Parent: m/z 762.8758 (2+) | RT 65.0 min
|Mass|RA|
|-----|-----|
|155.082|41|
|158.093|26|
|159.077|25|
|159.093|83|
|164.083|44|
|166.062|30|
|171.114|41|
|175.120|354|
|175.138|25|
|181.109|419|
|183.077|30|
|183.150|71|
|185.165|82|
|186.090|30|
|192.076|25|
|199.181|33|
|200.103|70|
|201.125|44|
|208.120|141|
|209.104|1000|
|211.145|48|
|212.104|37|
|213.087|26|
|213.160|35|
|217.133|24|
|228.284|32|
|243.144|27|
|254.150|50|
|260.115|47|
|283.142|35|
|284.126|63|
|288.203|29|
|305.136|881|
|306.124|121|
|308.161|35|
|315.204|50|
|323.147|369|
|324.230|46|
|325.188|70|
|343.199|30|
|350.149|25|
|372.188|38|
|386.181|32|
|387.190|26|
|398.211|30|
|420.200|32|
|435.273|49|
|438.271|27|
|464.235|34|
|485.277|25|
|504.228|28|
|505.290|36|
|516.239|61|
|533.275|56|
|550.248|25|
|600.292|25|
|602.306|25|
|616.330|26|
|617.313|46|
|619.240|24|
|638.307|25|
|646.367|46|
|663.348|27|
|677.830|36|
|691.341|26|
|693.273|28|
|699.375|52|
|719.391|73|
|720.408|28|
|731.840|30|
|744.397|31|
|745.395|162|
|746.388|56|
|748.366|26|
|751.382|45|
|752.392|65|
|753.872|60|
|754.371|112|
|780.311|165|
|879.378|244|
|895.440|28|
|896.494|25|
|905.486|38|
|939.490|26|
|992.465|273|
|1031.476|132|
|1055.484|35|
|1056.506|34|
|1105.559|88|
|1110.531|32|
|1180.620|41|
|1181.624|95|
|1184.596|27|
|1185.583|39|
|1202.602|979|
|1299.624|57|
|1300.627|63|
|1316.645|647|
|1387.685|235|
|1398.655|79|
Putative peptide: HANPIIVSC[Carbamidomethyl]GWDR
P(correct): 0.99
Monoisotopic mass: 1523.7303 Da; Error: +4.4 ppm; Intensity explained: 69%; Termini: one end was not made by the enzyme; Residues the ladder does not order: C9-D12
Annotation:
158.093,y(1)-NH3
159.093,imm W
175.120,y(1)
181.109,a(2)
183.150,PI-CO internal
185.165,IV-CO internal
186.090,AN internal
209.104,b(2)
211.145,PI internal
212.104,NP internal
213.160,IV internal
283.142,ANP internal
305.136,b(3)-H2O
306.124,b(3)-NH3
323.147,b(3)
324.230,PII internal
325.188,NPI internal
420.200,b(4)
438.271,NPII internal
646.367,b(6)
693.273,y(5)
753.872,precursor-H2O²⁺
780.311,y(6)
879.378,y(7)
992.465,y(8)
1184.596,y(10)-H2O
1185.583,y(10)-NH3
1202.602,y(10)
1299.624,y(11)-NH3
1300.627,y(11)-NH3 isotope
1316.645,y(11)
1387.685,y(12)

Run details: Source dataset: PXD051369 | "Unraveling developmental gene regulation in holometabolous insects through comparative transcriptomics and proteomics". Sampled organism(s): Bombyx mori. Conditions of this sample: material: whole animal; time: pupa, day 3 post-pupation; stage: pupa. The proteins were cleaved with trypsin. Mass spectrometer Orbitrap Exploris 480, fragmentation HCD.